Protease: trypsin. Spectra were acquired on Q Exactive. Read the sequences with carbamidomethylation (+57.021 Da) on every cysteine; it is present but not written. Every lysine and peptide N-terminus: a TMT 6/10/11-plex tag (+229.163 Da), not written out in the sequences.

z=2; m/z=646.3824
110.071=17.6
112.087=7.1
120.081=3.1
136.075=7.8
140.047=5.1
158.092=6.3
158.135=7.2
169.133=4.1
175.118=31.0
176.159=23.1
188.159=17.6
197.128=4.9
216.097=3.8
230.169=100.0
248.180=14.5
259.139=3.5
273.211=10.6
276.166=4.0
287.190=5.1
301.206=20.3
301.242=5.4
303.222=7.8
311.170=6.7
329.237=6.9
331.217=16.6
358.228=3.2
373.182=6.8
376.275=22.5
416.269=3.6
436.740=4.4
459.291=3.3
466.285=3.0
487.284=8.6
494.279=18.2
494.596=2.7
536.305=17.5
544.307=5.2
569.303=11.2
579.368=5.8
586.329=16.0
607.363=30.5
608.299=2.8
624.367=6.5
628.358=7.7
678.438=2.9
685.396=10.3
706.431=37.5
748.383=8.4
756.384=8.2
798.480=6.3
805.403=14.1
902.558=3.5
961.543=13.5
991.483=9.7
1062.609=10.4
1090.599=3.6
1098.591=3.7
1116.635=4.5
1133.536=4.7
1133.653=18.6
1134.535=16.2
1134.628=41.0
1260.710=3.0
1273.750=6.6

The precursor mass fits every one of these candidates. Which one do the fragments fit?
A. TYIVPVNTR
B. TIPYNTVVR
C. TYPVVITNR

Answer: A
How many b and y ions does each candidate match? 11 for A, 3 for B and 6 for C.

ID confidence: almost certain
Fragment matches:
m/z 112.087: R-NH3 immonium
m/z 136.075: Y immonium
m/z 158.092: y1-NH3
m/z 175.118: y1
m/z 230.169: cleaved tag
m/z 259.139: y2-NH3
m/z 276.166: y2
m/z 303.222: a1
m/z 311.170: PVN internal
m/z 331.217: b1
m/z 373.182: y3-NH3
m/z 466.285: a2
m/z 494.279: b2
m/z 569.303: y5-NH3
m/z 579.368: a3
m/z 586.329: y5
m/z 607.363: b3
m/z 678.438: a4
m/z 685.396: y6
m/z 706.431: b4
m/z 798.480: y7
m/z 902.558: b6
m/z 961.543: y8